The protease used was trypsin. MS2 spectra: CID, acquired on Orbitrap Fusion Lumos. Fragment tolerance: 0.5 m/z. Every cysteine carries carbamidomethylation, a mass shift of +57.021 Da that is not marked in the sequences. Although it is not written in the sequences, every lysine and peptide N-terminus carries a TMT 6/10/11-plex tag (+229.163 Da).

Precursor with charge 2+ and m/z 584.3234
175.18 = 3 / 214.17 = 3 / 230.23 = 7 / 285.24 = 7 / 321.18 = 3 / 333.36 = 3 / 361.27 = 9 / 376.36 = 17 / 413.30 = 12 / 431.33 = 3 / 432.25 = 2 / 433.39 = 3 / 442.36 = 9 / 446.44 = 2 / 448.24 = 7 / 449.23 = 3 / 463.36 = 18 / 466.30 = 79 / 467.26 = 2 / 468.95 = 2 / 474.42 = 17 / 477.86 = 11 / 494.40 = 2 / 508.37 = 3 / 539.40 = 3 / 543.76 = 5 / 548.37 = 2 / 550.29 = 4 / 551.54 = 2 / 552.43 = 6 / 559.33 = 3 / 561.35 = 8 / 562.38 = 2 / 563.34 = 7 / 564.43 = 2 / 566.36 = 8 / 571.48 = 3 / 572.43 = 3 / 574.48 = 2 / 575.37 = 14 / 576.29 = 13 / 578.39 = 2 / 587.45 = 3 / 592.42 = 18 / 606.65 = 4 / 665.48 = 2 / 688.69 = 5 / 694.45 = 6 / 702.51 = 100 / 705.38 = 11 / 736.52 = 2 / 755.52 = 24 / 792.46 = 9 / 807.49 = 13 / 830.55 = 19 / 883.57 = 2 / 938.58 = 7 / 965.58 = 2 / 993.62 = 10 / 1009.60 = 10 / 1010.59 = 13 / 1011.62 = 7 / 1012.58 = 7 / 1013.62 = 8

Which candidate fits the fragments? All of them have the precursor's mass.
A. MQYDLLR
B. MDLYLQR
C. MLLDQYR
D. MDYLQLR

Candidate C.

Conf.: 99%
Peak labels:
y(1): 175.18
y(3): 466.30
y(5): 694.45
y(6): 807.49
b(1): 361.27
b(2): 474.42
b(3): 587.45
b(4): 702.51
b(5): 830.55
b(6): 993.62
y(2)-NH3: 321.18
y(3)-H2O: 448.24
y(4)-H2O: 563.34
a(1): 333.36
a(2): 446.44
a(6): 965.58
prec-H2O²⁺: 575.37
y(3) 13C: 467.26
y(4)-H2O 13C: 564.43